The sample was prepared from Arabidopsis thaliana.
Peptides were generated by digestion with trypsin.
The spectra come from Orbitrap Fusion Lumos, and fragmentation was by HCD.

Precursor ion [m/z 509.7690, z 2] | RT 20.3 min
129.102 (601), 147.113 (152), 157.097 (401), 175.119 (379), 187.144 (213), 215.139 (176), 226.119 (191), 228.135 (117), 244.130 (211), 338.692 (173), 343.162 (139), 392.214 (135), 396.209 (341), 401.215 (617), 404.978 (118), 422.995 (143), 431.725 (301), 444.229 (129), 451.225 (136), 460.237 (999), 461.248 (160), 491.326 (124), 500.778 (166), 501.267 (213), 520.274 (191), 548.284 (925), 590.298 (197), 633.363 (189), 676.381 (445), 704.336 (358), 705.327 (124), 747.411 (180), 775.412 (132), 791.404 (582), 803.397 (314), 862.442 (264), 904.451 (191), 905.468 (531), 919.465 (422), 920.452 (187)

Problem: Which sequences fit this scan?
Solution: VGAN[Deamidated]KFPER
Conf.: 99%

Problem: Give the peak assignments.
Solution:
y1: 175.119
y3: 401.215
y4: 548.284
y5: 676.381
y5²⁺: 338.692
y6: 791.404
y6²⁺: 396.209
y7: 862.442
y7²⁺: 431.725
y8: 919.465
y8²⁺: 460.237
b2: 157.097
b3: 228.135
b4: 343.162
y8-H2O²⁺: 451.225
a2: 129.102
internal-N[Deamidated]K: 244.130

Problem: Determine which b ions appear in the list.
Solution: b2, b3 and b4.

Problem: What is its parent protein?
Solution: Aquaporin PIP1-1 (PIP1-1, P61837), residues 10 to 18 (other genes whose proteins hold it: 7).

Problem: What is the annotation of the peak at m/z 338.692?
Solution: The ion observed at m/z 338.692 is y5²⁺. It represents the last 5 residues (KFPER), charge 2+.

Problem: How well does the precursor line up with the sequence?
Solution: The m/z should be 509.7694 in theory, so the error is -0.9 ppm.